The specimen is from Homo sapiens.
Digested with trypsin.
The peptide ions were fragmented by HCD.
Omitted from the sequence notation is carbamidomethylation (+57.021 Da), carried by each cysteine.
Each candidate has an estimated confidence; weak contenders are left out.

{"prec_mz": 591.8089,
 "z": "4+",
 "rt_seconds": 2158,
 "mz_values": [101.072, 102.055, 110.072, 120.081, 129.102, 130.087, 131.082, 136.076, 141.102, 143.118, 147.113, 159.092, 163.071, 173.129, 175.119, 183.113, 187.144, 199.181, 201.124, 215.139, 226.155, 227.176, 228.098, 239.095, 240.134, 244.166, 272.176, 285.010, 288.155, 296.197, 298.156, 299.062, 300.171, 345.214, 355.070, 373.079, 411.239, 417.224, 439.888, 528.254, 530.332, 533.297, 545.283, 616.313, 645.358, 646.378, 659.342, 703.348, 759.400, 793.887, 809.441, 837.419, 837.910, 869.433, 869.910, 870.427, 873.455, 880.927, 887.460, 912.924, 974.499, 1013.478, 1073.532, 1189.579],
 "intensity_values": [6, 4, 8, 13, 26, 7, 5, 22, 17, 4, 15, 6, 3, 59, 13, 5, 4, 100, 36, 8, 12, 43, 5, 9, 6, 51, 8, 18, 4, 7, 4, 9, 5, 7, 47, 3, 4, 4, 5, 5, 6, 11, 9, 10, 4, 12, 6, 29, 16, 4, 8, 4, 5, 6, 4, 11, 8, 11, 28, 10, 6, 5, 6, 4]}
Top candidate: LLISLSSAM[Oxidation]DKENHYLSTTPK, high
Elemental formula: C103H170N26O35S | Explained intensity: 44% | Bond coverage: 10 of 20 | From protein: Cilia- and flagella-associated protein 43 (CFAP43, Q8NDM7) | Location: 731-751 | Residues the ladder does not order: I3-L5, S6-D10, E12-H14, S17-T18
Peak assignments: 102.055 immonium E, 110.072 immonium H, 129.102 y(1)-H2O, 130.087 y(1)-NH3, 136.076 immonium Y, 147.113 y(1), 199.181 a(2), 226.155 y(2)-H2O, 227.176 b(2), 244.166 y(2), 288.155 internal SLS, 345.214 y(3), 528.254 internal NHYL, 533.297 y(5), 646.378 y(6), 659.342 y(11)^2+, 809.441 y(7), 880.927 y(16)-CH4SO^2+, 912.924 y(16)^2+, 1189.579 y(10)